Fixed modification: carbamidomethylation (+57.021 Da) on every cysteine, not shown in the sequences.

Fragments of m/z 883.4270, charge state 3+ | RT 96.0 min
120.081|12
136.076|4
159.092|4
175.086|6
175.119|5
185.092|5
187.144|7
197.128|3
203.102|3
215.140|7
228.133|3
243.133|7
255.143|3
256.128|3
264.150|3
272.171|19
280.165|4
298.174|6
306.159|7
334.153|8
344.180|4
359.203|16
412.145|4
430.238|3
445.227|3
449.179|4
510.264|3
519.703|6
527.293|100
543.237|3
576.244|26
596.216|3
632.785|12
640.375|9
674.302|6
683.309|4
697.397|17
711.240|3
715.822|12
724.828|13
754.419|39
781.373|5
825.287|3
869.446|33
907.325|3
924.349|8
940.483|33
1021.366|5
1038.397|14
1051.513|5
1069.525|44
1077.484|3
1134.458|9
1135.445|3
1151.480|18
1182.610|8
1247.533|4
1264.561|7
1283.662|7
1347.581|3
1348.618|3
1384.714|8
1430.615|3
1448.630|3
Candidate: FWDM[+15.9949]DNVNLLTTIEADGGLPASPR
P(correct): 0.99
Alternative assignments: none found
Modified residues: oxidation on M4; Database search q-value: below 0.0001; Source protein: CTLH domain-containing protein (AXG93_392s1340, A0A176WRY7); Location: 625-648; Residues the ladder does not order: F1-W2
Explained peaks:
120.081  imm(F)
159.092  imm(W)
175.119  y1
185.092  internal SP
187.144  internal LT-CO
197.128  internal LT-H2O
203.102  internal TT
215.140  internal LT
228.133  internal NL
243.133  internal IE
255.143  y2-NH3
256.128  internal PAS
264.150  y5 2+
272.171  y2
306.159  a2
334.153  b2
344.180  internal TIE
359.203  y3
430.238  y4
445.227  internal TTIE
449.179  b3
510.264  y5-NH3
527.293  y5
596.216  b4
640.375  y6
697.397  y7
711.240  b5
754.419  y8
825.287  b6
869.446  y9
907.325  b7-NH3
924.349  b7
940.483  y10
1021.366  b8-NH3
1038.397  b8
1051.513  y11-H2O
1069.525  y11
1134.458  b9-NH3
1151.480  b9
1182.610  y12
1247.533  b10-NH3
1264.561  b10
1283.662  y13
1384.714  y14

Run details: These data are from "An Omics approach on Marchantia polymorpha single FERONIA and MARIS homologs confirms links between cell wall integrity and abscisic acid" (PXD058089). The origin of the sample is Marchantia polymorpha. The sample: run type: fraction series; material: thallus with rhizoids; pooled conditions: Tak-1, Tak-2, Mpfer-1, Mpmri-1; extract: strong cation exchange fractionation; fraction: SCX fraction 8. Digest: trypsin. Instrument: Q Exactive Plus; fragmentation: HCD.